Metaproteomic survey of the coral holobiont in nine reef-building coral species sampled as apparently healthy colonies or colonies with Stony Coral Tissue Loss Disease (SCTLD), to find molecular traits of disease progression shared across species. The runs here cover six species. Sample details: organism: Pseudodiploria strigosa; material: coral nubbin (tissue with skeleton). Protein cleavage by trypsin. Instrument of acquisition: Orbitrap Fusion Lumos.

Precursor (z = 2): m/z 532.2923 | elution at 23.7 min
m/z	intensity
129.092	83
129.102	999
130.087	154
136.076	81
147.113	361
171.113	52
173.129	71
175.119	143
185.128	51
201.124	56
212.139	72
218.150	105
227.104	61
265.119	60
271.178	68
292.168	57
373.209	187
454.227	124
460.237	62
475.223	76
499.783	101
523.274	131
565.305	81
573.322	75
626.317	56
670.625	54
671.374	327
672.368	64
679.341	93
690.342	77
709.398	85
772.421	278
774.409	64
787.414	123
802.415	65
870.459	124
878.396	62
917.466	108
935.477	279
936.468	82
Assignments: 147.113 is y1 +K | 218.150 is y2 +A | 671.374 is y6 | 772.421 is y7 +T | 935.477 is y8 +Y | 292.168 is b2 +KY | 917.466 is b8 | 129.102 is y1-H2O | 130.087 is y1-NH3 | 201.124 is y2-NH3 | 454.227 is int. PQEV | 136.076 is immonium Y
Call: KYTPQEVAK
P(correct): 0.99
Monoisotopic mass: 1062.5710 Da
Mass error: -0.9 ppm
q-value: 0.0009
Observed mass: 1062.570 Da
Residues whose order the peaks leave open: P4-V7